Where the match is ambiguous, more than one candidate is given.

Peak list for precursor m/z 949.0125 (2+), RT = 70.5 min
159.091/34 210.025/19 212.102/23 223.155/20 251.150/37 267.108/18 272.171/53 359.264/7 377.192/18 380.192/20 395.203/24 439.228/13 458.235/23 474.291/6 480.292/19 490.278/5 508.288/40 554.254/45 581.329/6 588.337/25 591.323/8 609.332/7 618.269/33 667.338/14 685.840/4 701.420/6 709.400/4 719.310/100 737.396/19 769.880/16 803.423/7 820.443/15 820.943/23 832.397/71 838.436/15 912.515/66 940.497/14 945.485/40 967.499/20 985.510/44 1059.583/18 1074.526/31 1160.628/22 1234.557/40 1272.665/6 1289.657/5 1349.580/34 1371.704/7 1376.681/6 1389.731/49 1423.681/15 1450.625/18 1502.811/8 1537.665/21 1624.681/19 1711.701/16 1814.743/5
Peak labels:
- 359.264: y3
- 474.291: y4
- 588.337: y5
- 701.420: y6
- 912.515: y8
- 1059.583: y9
- 1160.628: y10
- 1389.731: y12
- 1502.811: y13
- 820.443: y14++
- 395.203: b3
- 508.288: b4
- 609.332: b5
- 737.396: b6
- 838.436: b7
- 985.510: b8
- 769.880: b13++
- 377.192: b3-H2O
- 490.278: b4-H2O
- 591.323: b5-H2O
- 967.499: b8-H2O
- 480.292: a4
- 709.400: a6
- 940.497: precursor-NH3++
- 380.192: int EHI
- 439.228: int PNIN
- 554.254: int PNIND
- 667.338: int PNINDL
- 820.943: y14++ isotope
Top candidate: KEHITQTFPNINDLVK, firm
Bond coverage: 11 of 15
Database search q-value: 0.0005
Observed mass: 1896.010 Da
Residues the ladder does not order: K1-E2, P9-N10, L14-K16

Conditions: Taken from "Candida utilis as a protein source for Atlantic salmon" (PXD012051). Material from Salmo salar was analysed. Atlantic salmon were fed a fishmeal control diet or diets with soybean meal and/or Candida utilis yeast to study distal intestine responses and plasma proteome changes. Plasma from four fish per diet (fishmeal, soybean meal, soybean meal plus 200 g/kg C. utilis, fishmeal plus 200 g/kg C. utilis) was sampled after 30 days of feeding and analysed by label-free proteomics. Cleaved with trypsin. The mass spectrometer used for acquisition was Q Exactive.